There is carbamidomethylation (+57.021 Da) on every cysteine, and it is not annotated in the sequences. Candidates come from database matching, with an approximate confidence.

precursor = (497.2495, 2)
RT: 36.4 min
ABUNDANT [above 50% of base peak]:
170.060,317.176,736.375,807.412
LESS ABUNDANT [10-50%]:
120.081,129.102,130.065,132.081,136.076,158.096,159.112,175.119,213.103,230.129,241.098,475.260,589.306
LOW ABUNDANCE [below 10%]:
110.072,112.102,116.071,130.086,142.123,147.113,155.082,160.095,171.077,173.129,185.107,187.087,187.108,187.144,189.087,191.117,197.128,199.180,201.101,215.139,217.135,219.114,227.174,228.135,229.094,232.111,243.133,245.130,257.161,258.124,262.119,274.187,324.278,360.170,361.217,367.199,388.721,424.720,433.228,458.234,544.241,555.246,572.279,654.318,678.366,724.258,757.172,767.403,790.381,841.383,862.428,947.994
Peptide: WAFNNSVR
Probability: 0.99
Modified residues: none
Monoisotopic mass: 992.4828 Da
Error: +1.6 ppm
Explained intensity: 38%
Bond coverage: 7 of 7
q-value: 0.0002
Protein: GAF domain/HD (TPE_2383, S5ZQC7)
Protein positions: 231-238
Precursor neutral mass: 992.484 Da
Stretches of unproven order: none
Peaks accounted for: 120.08 = F immonium, 175.12 = y1, 230.13 = a2, 257.16 = y2-17, 258.12 = b2, 274.19 = y2, 361.22 = y3, 458.23 = y4-17, 475.26 = y4, 572.28 = y5-17, 589.31 = y5, 736.38 = y6, 790.38 = y7-17, 807.41 = y7

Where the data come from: Sample details: organism: Treponema pedis; material: cell pellet. Digestion enzyme: trypsin. Instrument | Q Exactive.